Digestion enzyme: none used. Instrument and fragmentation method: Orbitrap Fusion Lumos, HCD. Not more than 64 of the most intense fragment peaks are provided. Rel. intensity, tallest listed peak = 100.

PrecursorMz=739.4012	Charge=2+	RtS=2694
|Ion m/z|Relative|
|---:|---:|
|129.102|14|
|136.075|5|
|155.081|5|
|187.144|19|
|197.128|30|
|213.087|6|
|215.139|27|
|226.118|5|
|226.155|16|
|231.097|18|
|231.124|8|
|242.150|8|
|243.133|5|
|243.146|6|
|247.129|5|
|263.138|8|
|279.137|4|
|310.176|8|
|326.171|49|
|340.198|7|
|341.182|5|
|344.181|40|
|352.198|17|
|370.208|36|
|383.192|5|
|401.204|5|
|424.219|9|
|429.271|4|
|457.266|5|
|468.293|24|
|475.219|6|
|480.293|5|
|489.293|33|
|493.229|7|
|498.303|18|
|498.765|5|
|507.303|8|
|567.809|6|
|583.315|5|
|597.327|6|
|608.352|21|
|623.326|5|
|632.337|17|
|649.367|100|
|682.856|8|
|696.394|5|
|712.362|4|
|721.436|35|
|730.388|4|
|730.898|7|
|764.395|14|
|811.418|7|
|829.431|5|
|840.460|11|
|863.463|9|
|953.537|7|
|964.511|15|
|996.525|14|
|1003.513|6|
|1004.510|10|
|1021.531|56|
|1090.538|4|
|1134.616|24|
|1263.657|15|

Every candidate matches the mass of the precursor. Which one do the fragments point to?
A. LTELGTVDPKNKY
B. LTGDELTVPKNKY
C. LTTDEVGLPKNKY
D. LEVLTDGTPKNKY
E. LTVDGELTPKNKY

Option A: LTELGTVDPKNKY.

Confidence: high
Fragment matches: 136.075 = immonium Y, 187.144 = a2, 197.128 = b2-H2O, 213.087 = internal-DP, 215.139 = b2, 226.155 = internal-PK, 231.097 = internal-TE, 243.133 = internal-EL, 243.146 = internal-KN, 310.176 = y2, 326.171 = b3-H2O, 340.198 = internal-PKN, 341.182 = internal-DPK, 344.181 = b3, 401.204 = internal-TELG, 424.219 = y3, 429.271 = a4, 457.266 = b4, 468.293 = internal-PKNK, 567.809 = y10++, 597.327 = b6-H2O, 623.326 = y11-H2O++, 632.337 = y11++, 649.367 = y5, 682.856 = y12++, 696.394 = b7-H2O, 730.388 = precursor-H2O++, 764.395 = y6, 811.418 = b8-H2O, 829.431 = b8, 863.463 = y7, 964.511 = y8, 1003.513 = y9-H2O, 1004.510 = y9-NH3, 1021.531 = y9, 1134.616 = y10, 1263.657 = y11